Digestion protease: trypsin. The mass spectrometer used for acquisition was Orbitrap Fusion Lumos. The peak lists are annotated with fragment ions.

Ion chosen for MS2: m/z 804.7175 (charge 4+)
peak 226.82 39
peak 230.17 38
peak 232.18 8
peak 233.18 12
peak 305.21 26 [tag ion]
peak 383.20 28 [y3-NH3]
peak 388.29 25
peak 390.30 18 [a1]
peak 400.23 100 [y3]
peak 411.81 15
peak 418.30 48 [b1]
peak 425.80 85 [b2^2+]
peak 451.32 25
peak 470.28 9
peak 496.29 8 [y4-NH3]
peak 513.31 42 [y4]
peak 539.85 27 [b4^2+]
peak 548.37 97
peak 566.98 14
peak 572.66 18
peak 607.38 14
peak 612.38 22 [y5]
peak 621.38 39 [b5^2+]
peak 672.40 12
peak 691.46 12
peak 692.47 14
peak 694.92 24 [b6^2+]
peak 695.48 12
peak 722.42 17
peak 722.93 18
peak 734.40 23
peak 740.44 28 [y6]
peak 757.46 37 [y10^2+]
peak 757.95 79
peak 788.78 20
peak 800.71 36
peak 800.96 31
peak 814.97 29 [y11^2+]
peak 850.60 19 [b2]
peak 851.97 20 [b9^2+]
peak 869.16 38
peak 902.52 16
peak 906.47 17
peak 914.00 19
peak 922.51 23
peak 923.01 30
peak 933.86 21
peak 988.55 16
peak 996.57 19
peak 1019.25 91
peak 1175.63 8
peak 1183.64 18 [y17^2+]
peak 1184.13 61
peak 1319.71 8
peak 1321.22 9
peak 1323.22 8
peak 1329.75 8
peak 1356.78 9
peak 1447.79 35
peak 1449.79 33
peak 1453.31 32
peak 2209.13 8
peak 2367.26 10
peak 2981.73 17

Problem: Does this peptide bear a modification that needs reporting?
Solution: Yes, this peptide has a TMTpro tag on the N-terminus, a TMTpro tag on K2 and a TMTpro tag on K10.

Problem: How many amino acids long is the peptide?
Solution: Peptide length = 19 residues.

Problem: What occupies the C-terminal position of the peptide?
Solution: R = arginine.

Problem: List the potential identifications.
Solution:
1. (+304.21)-LK(+304.21)PMYFQADK(+304.21)NNLQVLPQR - secure